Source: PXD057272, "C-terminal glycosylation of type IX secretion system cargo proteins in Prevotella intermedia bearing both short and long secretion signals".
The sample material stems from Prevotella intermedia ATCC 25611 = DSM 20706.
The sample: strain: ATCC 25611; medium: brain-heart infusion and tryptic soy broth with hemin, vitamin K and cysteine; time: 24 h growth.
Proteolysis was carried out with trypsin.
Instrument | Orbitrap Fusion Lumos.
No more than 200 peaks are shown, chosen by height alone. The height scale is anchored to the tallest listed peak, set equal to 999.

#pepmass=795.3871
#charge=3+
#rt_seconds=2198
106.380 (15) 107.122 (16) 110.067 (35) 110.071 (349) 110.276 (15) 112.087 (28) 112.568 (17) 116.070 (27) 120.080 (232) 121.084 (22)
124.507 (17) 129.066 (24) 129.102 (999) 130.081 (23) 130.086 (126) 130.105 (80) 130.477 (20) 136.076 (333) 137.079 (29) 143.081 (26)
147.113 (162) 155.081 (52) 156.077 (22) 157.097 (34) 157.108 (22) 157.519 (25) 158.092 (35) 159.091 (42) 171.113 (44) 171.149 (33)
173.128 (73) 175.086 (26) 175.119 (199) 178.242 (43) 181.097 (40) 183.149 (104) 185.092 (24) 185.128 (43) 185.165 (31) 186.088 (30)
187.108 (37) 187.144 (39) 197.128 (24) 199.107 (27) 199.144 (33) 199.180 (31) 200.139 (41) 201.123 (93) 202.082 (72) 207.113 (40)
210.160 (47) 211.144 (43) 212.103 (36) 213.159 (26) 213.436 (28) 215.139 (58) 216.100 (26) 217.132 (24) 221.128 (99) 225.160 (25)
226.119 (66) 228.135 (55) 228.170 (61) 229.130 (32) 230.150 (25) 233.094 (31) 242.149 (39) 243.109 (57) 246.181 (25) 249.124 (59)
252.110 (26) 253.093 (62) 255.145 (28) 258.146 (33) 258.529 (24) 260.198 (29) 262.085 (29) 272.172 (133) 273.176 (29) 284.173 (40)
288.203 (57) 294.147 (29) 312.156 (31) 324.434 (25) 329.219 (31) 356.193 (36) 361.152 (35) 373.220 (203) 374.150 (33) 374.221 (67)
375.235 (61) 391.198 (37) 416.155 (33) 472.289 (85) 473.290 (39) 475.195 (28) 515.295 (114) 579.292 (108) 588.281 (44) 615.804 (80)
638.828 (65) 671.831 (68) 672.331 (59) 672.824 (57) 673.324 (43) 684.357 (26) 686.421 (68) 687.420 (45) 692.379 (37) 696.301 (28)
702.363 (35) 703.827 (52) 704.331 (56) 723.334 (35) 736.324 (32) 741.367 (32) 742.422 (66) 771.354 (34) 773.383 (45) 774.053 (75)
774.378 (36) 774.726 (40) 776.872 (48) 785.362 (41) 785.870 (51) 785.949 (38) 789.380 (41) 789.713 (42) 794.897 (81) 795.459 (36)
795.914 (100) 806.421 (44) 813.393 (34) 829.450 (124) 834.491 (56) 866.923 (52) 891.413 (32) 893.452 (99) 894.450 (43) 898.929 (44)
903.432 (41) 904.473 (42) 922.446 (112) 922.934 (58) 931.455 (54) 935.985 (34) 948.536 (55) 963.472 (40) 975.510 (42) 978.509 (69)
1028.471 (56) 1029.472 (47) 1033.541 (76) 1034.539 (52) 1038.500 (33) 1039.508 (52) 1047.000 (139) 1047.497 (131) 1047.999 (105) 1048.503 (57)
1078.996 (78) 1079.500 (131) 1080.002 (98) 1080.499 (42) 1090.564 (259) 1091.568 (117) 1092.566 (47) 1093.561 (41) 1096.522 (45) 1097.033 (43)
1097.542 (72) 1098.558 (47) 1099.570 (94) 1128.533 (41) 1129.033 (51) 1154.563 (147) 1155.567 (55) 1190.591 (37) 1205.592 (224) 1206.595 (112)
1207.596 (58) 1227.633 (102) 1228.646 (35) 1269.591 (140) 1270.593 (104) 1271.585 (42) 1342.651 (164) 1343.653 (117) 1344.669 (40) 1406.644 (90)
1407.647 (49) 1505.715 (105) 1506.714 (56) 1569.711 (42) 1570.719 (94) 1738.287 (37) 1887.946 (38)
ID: KVTMQNLYHDGGFSNIGM[+15.9949]SLR (99%)
Precursor neutral mass: 2383.139 Da
Residues the ladder does not order: M4-Q5, G17-M18
Identified fragments:
m/z 110.071: immonium H
m/z 112.087: immonium R-NH3
m/z 120.080: immonium F
m/z 121.084: immonium F M+1
m/z 136.076: immonium Y
m/z 137.079: immonium Y M+1
m/z 157.108: y(1)-H2O
m/z 158.092: y(1)-NH3
m/z 175.119: y(1)
m/z 210.160: b(2)-H2O
m/z 211.144: b(2)-NH3
m/z 228.170: b(2)
m/z 288.203: y(2)
m/z 329.219: b(3)
m/z 356.193: internal QNL
m/z 361.152: internal TMQ
m/z 374.150: internal MQN
m/z 375.235: y(3)
m/z 391.198: internal NLY
m/z 416.155: internal YHD
m/z 475.195: internal TMQN
m/z 515.295: y(5)-CH4SO
m/z 579.292: y(5)
m/z 615.804: b(10)^2
m/z 671.831: y(13)-CH4SO^2
m/z 672.331: y(13)-CH4SO^2 M+1
m/z 672.824: b(12)^2
m/z 673.324: b(12)^2 M+1
m/z 684.357: b(6)-H2O
m/z 692.379: y(6)
m/z 702.363: b(6)
m/z 703.827: y(13)^2
m/z 704.331: y(13)^2 M+1
m/z 742.422: y(7)-CH4SO
m/z 774.053: precursor-CH4SO^3
m/z 785.362: y(14)^2
m/z 785.870: y(14)^2 M+1
m/z 789.380: precursor-H2O^3
m/z 789.713: precursor-H2O^3 M+1
m/z 806.421: y(7)
m/z 829.450: y(8)-CH4SO
m/z 866.923: y(16)-CH4SO^2
m/z 893.452: y(8)
m/z 894.450: y(8) M+1
m/z 898.929: y(16)^2
m/z 903.432: b(16)^2
m/z 922.934: b(17)-H2O^2
m/z 978.509: b(8)
m/z 1028.471: y(18)^2
m/z 1033.541: y(10)-CH4SO
m/z 1034.539: y(10)-CH4SO M+1
m/z 1047.000: y(19)-CH4SO^2
m/z 1047.497: y(19)-CH4SO^2 M+1
m/z 1047.999: y(19)-CH4SO^2 M+2
m/z 1048.503: y(19)-CH4SO^2 M+3
m/z 1078.996: y(19)^2
m/z 1079.500: y(19)^2 M+1
m/z 1080.002: y(19)^2 M+2
m/z 1080.499: y(19)^2 M+3
m/z 1090.564: y(11)-CH4SO
m/z 1091.568: y(11)-CH4SO M+1
m/z 1092.566: y(11)-CH4SO M+2
m/z 1093.561: y(11)-CH4SO M+3
m/z 1096.522: b(20)-H2O^2
m/z 1097.033: b(20)-H2O^2 M+1
m/z 1097.542: y(10)
m/z 1128.533: y(20)^2
m/z 1129.033: y(20)^2 M+1
m/z 1154.563: y(11)
m/z 1155.567: y(11) M+1
m/z 1205.592: y(12)-CH4SO
m/z 1206.595: y(12)-CH4SO M+1
m/z 1207.596: y(12)-CH4SO M+2
m/z 1269.591: y(12)
m/z 1270.593: y(12) M+1
m/z 1342.651: y(13)-CH4SO
m/z 1343.653: y(13)-CH4SO M+1
m/z 1406.644: y(13)
m/z 1407.647: y(13) M+1
m/z 1505.715: y(14)-CH4SO
m/z 1506.714: y(14)-CH4SO M+1
m/z 1569.711: y(14)